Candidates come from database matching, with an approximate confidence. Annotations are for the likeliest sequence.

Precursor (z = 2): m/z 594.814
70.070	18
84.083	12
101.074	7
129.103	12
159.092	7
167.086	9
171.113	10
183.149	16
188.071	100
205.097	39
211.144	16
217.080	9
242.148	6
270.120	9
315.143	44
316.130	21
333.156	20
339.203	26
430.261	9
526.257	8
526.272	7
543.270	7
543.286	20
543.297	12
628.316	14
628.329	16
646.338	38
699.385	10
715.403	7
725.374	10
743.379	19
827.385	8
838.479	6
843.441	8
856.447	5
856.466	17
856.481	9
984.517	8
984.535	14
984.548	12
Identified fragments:
  205.10 y1 +W
  333.16 y2 +Q
  543.30 y4 +PL
  217.08 b2 +SE
  646.34 b6
  743.38 b7 +P
  856.48 b8 +L
  984.54 b9 +Q
  315.14 y2-H2O
  316.13 y2-NH3
  526.27 y4-NH3
  628.33 b6-H2O
  725.37 b7-H2O
  838.48 b8-H2O
  715.40 a7
  339.20 int. PLQ
  159.09 immonium W
Proposed peptide: SEKSLTPLQW (0.99)
Matched intensity: 47%
Bonds covered: 5 of 9
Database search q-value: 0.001
Protein match: SLAIN motif-containing protein 1 (SLAIN1, Q8ND83)
Measured neutral mass: 1187.613 Da
Order not fixed by the main ion series: S1-E2, K3-T6

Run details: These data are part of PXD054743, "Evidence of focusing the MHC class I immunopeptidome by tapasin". Species of origin: Homo sapiens. The sample: strain: LCL 721.220; material: B-lymphoblast cell line; genotype: HLA-B*44:02 with tapasin; extract: MHC class I immunoaffinity purified peptides, acid eluted; fraction: 3. Measurement was carried out with no protease digestion. Source instrument: TripleTOF 5600.